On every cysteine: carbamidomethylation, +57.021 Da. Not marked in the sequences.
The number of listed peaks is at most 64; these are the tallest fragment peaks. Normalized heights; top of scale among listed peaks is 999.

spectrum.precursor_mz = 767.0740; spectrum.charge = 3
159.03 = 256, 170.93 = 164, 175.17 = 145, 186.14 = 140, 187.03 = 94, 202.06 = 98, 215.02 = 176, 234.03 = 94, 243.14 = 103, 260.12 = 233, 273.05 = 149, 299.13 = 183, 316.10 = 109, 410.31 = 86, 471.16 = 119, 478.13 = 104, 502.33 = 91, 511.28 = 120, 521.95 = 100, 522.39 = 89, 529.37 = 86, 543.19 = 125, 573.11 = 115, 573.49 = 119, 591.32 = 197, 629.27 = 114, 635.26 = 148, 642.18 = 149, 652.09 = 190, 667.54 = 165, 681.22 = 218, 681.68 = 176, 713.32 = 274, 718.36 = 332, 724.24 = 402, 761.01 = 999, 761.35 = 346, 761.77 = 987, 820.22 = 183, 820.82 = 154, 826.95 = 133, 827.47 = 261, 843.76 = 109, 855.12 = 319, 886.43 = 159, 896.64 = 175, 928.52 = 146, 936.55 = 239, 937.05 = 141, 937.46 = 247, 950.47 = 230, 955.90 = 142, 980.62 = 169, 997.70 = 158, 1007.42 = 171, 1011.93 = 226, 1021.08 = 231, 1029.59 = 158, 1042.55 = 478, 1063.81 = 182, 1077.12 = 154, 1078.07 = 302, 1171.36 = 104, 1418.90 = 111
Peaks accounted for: 260.12 is y2 +LK, 827.47 is y8, 1042.55 is y10 +SQ, 521.95 is y10^2+, 652.09 is y12^2+ +FL, 855.12 is y15^2+ +YKD, 936.55 is y16^2+ +Y, 667.54 is y17^3+ +K, 591.32 is b5, 629.27 is b10^2+, 1077.12 is b19^2+, 718.36 is b19^3+, 937.46 is y9-H2O, 215.02 is a2 or b4^2+, 243.14 is b2 or y2-NH3, 573.11 is b9^2+ or b5-H2O, 761.01 is precursor-H2O^3+
Best match: [Delta:H(2)C(2)]-ESGKYYKDFLSQGVRPSALK [0.80] / anything else [0.20]

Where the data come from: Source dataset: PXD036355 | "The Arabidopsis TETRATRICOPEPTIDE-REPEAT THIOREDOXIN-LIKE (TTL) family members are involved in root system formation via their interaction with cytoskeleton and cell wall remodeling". This one is from Arabidopsis thaliana. Sample details: material: seedlings (2-week-old); extract: anti-GFP immunoprecipitate. Digest: trypsin. Data were collected on Orbitrap Fusion. The fragment scans are low resolution (about ±0.5 m/z).